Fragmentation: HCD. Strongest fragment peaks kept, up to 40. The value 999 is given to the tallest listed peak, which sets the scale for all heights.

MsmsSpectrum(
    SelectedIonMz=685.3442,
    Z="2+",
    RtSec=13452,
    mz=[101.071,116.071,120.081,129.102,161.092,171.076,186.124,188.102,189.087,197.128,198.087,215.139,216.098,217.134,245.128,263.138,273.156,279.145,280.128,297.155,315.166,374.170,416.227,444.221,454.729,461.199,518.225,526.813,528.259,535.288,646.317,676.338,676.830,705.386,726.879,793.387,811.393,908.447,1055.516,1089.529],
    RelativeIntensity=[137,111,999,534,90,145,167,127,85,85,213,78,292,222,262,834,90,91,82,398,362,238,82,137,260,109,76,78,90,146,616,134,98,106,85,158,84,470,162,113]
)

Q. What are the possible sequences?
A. QSVFPFESGKPF
Estimated confidence: confident, 99%

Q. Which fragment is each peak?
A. y2 at 263.138 | y5 at 535.288 | y7 at 811.393 | y8 at 908.447 | y8^2 at 454.729 | y9 at 1055.516 | y9^2 at 528.259 | b2 at 216.098 | b3 at 315.166 | y2-18 at 245.128 | y6-18 at 646.317 | y7-18 at 793.387 | b2-18 at 198.087 | b3-18 at 297.155 | b4-18 at 444.221 | b10-18 at 1089.529 | a1 at 101.071 | a2 at 188.102 | prec-18^2 at 676.338 | prec-17^2 at 676.830 | internal GK at 186.124 | internal SGK at 273.156 | internal PFE at 374.170 | internal PFES at 461.199 | internal PFESG at 518.225 | Imm-F at 120.081

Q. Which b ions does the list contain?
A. b2 and b3.

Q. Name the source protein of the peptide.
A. Galectin-3 (LGALS3, P17931), residues 187 to 198.

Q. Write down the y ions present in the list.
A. y2, y5, y7, y8 and y9.